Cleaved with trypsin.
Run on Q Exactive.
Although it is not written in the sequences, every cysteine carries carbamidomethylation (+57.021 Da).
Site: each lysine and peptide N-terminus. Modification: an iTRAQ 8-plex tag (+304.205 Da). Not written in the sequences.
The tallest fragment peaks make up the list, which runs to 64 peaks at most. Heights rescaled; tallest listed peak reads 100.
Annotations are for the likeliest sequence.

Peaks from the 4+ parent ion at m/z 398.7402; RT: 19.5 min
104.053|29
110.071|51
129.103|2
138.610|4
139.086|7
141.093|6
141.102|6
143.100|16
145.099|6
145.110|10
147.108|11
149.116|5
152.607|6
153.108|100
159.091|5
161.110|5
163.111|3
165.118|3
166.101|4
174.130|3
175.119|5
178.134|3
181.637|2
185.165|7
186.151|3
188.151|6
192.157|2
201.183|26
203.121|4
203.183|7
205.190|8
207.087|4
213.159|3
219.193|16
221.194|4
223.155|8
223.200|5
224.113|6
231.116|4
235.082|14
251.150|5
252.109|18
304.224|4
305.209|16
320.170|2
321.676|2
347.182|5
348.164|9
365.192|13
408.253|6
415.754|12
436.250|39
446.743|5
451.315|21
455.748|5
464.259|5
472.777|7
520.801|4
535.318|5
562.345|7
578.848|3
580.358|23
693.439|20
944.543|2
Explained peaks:
M immonium: 104.053
H immonium: 110.071
intact tag: 305.209
int(INH): 365.192
a1: 408.253
y4^2: 415.754
b1: 436.250
y1: 451.315
y5-NH3^2: 464.259
y5^2: 472.777
y6-NH3^2: 520.801
b2: 535.318
y2-H2O: 562.345
y7^2: 578.848
y2: 580.358
y3: 693.439
y5: 944.543
Putative peptide: MVINHLEK - very high, 99%
Mods: only the fixed ones
Elemental formula: C57[13C]14H122N18[15N]2O18S
Share of listed intensity explained: 40%
Bonds covered: 7 of 7
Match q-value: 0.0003
Order taken from the database: none